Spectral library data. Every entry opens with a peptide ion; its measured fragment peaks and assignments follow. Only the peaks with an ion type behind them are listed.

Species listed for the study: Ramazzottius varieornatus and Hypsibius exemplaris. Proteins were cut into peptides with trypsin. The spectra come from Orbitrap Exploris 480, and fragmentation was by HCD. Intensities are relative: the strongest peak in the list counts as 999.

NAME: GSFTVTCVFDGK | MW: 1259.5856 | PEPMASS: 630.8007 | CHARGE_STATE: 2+
m/z  intensità  assegnazione
204.135  240  y2
274.119  289  b3-H2O
292.131  105  b3
319.162  249  y3
375.166  260  b4-H2O
393.177  118  b4
466.228  227  y4
474.235  117  b5-H2O
668.309  284  y6
769.358  999  y7
868.424  491  y8
969.467  363  y9
$$$$
Confidence: 99%

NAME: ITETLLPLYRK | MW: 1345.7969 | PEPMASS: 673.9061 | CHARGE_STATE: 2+
m/z  intensità  assegnazione
187.144  239  a2
197.129  173  b2-H2O
203.103  47  TE-CO internal
213.088  66  TE-H2O internal
215.139  246  b2
231.098  92  TE internal
303.212  26  y2
314.135  100  TET-H2O internal
326.171  174  b3-H2O
328.224  45  TLL internal
332.146  102  TET internal
338.711  32  y5^2+
344.181  53  b3
417.236  30  a4
427.219  199  b4-H2O
445.230  178  b4
457.265  25  ETLL internal
466.277  32  y3
540.303  135  b5-H2O
558.317  99  b5
566.842  44  y9^2+
579.362  23  y4
617.357  80  y10^2+
659.392  48  y5-NH3
664.899  26  precursor-H2O^2+
676.414  999  y5
789.499  415  y6
902.585  224  y7
1003.630  282  y8
1115.656  31  y9-NH3
1132.672  287  y9
1233.729  100  y10
$$$$
Confidence: 99%